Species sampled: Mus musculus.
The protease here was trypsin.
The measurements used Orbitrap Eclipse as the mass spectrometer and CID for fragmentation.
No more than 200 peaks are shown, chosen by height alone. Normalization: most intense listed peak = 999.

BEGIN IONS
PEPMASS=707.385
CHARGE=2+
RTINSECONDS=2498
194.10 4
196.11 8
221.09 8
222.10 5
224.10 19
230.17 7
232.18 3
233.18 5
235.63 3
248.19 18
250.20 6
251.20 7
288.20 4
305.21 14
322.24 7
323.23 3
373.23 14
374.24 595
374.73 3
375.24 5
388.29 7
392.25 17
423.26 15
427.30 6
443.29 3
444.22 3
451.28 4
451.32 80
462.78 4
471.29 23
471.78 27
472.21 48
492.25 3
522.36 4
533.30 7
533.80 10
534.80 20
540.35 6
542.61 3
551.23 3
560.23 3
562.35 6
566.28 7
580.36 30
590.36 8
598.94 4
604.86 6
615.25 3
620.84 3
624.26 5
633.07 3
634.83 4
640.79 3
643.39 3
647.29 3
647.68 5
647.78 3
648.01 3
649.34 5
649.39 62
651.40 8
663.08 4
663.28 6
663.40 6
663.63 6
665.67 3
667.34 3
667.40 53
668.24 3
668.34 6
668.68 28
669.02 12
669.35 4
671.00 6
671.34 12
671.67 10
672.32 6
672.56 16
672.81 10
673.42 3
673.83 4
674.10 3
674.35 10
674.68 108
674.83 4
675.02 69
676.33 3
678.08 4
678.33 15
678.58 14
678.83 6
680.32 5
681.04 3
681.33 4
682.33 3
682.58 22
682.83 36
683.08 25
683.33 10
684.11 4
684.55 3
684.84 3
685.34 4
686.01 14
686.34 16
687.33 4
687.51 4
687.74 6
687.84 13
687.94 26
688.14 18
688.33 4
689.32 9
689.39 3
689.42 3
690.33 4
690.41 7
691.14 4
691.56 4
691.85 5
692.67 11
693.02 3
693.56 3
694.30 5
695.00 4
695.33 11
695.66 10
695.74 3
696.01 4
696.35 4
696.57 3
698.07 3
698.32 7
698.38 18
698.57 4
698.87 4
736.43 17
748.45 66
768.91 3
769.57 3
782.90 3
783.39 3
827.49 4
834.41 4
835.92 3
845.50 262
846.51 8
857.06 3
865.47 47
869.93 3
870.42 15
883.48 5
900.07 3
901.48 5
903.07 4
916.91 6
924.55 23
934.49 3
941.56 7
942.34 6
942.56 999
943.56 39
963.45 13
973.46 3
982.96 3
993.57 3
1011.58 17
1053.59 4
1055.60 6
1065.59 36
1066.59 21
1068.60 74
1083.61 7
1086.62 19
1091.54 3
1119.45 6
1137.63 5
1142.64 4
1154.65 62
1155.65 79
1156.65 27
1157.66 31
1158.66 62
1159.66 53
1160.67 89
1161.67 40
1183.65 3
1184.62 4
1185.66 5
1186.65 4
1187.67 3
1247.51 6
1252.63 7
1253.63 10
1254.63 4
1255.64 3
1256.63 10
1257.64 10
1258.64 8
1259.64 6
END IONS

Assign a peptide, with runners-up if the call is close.
(tmtpro)-S(ph)PPPAEK(tmtpro), probability 99%

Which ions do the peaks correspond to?
451.32 y1; 580.36 y2; 651.40 y3; 748.45 y4; 374.73 y4^2; 845.50 y5; 423.26 y5^2; 942.56 y6; 471.78 y6^2; 472.21 b1; 834.41 b5; 963.45 b6; 562.35 y2-H2O; 827.49 y5-H2O; 924.55 y6-H2O; 462.78 y6-H2O^2; 471.29 b2-H3PO4; 736.43 b5-H3PO4; 865.47 b6-H3PO4; 444.22 a1; 698.38 prec-H2O^2; 698.87 prec-NH3^2; 492.25 internal-PPPAE; 305.21 intact tag; 846.51 y5 13C; 943.56 y6 13C

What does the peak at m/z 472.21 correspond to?
At m/z 472.21: b1, corresponding to the first residue (S), charge 1+.

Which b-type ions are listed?
b1, b5 and b6.